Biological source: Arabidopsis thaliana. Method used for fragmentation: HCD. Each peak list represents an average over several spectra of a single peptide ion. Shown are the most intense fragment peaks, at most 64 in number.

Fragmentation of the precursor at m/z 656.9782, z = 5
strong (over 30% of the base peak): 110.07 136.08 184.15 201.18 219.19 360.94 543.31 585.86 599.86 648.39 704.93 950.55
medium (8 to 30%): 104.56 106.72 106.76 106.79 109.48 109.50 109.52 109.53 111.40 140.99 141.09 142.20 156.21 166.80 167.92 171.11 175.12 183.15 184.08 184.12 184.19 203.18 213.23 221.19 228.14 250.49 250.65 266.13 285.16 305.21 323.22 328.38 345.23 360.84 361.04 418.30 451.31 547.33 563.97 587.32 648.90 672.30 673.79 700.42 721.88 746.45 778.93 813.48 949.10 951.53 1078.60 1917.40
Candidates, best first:
1. [iTRAQ8plex]-LEPTRPSIPIM[Oxidation]LAVGAVHQHLIQNGLR: very high
Backbone bonds with an ion: 13 of 26
Protein match: Ferredoxin-dependent glutamate synthase 1, chloroplastic/mitochondrial (GLU1, Q9ZNZ7)
Protein positions: 719-745
Peak labels:
110.07: immonium H
175.12: y1
228.14: int(AVG)
305.21: whole tag
345.23: y3
418.30: b1
543.31: b7++
547.33: b2
587.32: y5
599.86: b8++
648.39: b9++
648.90: b9++ isotope
700.42: y6
704.93: b10++
813.48: y7
950.55: y8
1078.60: y9